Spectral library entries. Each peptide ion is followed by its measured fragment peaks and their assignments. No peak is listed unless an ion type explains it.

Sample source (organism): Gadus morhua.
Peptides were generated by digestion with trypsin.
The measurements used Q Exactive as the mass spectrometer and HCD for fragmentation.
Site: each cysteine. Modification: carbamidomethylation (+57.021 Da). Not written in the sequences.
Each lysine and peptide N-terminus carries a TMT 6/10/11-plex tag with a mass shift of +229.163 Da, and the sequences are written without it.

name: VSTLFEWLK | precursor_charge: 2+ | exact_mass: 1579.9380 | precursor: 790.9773
#mass | rel_int | assignment
120.0810 | 22 | immonium F
159.0918 | 5 | immonium W
230.1703 | 100 | whole tag
277.1184 | 2 | internal FE
301.2436 | 31 | a1
329.2384 | 30 | b1
376.2755 | 58 | y1
388.2761 | 5 | a2
416.2707 | 18 | b2
489.3265 | 5 | a3
489.3597 | 30 | y2
499.3084 | 7 | b3-H2O
517.3185 | 33 | b3
602.4079 | 9 | a4
612.3925 | 7 | b4-H2O
630.4023 | 33 | b4
675.4392 | 32 | y3
749.4769 | 7 | a5
777.4711 | 23 | b5
781.9712 | 6 | p-H2O 2+
786.4722 | 3 | y4-H2O
804.4815 | 18 | y4
878.5197 | 8 | a6
906.5135 | 47 | b6
951.5506 | 23 | y5
1064.5944 | 6 | a7
1064.6404 | 4 | y6
1092.5916 | 17 | b7
1165.6857 | 6 | y7
1205.6765 | 10 | b8
1234.7006 | 2 | y8-H2O
1252.7133 | 22 | y8
Estimated confidence: firm, 99%